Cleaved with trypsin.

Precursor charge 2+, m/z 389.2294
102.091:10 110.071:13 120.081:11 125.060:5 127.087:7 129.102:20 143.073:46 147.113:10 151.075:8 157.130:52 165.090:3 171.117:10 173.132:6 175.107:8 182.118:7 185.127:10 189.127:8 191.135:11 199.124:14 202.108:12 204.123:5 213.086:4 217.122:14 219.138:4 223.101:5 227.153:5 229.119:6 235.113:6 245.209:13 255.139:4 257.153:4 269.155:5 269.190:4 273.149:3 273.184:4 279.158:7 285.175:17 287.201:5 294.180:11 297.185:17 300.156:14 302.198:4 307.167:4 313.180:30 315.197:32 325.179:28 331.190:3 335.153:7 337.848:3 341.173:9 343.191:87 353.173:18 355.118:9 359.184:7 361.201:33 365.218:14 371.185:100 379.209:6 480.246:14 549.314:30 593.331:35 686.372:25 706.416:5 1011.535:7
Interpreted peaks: Imm-F (120.081) | y1-18 (129.102) | y1 (147.113) | b2 (185.127) | y2 (294.180) | y3 (365.218) | y4 (480.246) | y5 (593.331) | y6 (706.416)
Candidate: ALLDAFK
Estimated confidence: 90%
Could also be: none close
Formula: C37H60N8O10 | Error: +1.3 ppm | Explained intensity: 14% | Bonds covered: 6 of 6 | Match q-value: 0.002 | Observed mass: 776.444 Da